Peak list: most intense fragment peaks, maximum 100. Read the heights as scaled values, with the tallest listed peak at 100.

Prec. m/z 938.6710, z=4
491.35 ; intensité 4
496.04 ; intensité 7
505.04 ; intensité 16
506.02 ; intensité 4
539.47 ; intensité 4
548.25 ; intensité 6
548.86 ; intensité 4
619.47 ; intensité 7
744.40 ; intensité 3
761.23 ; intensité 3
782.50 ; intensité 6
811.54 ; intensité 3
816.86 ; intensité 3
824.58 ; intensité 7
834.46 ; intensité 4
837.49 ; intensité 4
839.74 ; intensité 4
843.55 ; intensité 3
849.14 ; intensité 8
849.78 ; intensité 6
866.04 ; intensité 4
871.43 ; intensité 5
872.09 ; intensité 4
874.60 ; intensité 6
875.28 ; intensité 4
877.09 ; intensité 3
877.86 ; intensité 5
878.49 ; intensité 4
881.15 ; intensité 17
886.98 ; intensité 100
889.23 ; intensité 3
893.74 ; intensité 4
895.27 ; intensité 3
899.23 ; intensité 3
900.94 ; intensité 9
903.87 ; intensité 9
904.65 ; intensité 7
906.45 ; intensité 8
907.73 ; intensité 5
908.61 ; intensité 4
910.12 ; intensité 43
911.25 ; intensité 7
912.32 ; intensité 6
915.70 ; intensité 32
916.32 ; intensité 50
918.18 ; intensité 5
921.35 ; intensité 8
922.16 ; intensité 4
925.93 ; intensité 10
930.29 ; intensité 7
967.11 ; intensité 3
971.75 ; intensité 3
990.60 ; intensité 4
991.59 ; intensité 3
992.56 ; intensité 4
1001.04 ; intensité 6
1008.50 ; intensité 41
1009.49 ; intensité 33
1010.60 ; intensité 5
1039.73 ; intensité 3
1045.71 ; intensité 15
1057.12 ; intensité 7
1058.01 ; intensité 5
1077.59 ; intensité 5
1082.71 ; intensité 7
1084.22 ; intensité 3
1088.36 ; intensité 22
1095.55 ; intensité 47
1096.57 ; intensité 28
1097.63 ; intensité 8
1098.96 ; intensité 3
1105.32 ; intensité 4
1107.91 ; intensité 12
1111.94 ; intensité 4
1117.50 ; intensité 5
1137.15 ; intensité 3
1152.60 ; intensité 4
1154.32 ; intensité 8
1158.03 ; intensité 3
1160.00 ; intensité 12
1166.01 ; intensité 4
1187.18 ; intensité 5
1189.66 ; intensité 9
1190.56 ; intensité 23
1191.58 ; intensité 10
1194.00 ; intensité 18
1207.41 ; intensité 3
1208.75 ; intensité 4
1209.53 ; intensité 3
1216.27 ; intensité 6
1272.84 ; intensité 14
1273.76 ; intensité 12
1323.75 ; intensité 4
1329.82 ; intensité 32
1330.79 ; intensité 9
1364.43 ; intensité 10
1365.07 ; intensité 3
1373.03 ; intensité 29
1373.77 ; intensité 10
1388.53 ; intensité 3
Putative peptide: TGNTNGDSDHTAISHFSQEITTDNISPEYQSQTR
Confidence in the match: 0.90
Mods: none
Elemental formula: C154H235N47O63
Calculated mass: 3750.6630 Da
Share of listed intensity explained: 26%
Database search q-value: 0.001
Measured neutral mass: 3750.655 Da
Peak annotations: y(4)+ at 491.35, y(8)++ at 505.04, y(6)+ at 782.50, b(26)+++ at 915.70, y(8)+ at 1008.50, y(9)+ at 1095.55, y(9)+ 13C at 1096.57, b(21)++ at 1107.91, y(10)-H2O+ at 1190.56, y(10)-H2O+ 13C at 1191.58, b(24)++ at 1272.84, b(26)++ at 1373.03

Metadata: Species in the dataset: Bathymodiolus thermophilus and Bathymodiolus azoricus. Experimental condition: material: gill tissue. For digestion, trypsin was used. The fragment scans are low resolution (about ±0.5 m/z).